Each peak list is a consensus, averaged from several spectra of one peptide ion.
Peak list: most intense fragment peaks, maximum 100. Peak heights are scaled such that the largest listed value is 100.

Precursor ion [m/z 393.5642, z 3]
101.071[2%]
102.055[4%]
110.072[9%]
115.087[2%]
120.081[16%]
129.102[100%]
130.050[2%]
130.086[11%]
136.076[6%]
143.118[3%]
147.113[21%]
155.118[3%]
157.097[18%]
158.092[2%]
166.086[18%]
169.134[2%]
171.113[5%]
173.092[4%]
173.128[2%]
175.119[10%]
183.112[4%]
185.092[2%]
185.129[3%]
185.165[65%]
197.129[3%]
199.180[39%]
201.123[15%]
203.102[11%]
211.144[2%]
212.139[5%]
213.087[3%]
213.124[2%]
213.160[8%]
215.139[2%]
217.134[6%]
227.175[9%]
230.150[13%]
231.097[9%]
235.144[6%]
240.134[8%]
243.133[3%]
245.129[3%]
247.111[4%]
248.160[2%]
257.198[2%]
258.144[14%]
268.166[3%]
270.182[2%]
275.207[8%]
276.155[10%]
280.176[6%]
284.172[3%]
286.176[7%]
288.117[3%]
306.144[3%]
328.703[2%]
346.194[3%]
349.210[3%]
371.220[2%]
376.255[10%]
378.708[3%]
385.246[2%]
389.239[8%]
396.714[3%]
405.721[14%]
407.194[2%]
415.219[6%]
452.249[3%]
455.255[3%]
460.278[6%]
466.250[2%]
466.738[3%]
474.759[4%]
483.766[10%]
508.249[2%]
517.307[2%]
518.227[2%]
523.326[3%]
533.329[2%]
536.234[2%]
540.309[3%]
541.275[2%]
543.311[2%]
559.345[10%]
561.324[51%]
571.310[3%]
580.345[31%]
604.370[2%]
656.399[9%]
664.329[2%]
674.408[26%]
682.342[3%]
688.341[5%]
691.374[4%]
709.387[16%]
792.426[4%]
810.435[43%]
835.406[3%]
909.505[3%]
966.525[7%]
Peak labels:
y1 +K: 147.113
y2 +K: 275.207
y3 +T: 376.255
y4 +F: 523.326
y5 +G: 580.345
y6 +E: 709.387
y7 +T: 810.435
y7^2: 405.721
y8 +V: 909.505
y8^2: 455.255
y9 +G: 966.525
y9^2: 483.766
y10^2 +I: 540.309
b2 +VI: 213.160
b3 +G: 270.182
y1-H2O: 129.102
y1-NH3: 130.086
y2-H2O: 257.198
y6-H2O: 691.374
y6-H2O^2: 346.194
y7-H2O: 792.426
y7-H2O^2: 396.714
y9-H2O^2: 474.759
a2: 185.165
int. GVT-H2O: 240.134
int. GVT: 258.144
int. TEG: 288.117
int. GFT: 306.144
imm. E: 102.055
imm. F: 120.081
Sequence: VIGVTEGFTKK (very high)
Elemental formula: C54H91N13O16
Matched intensity: 49%
Cleavages seen: 10 of 10

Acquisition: The sample is from Escherichia coli. Peptide fragmentation: HCD.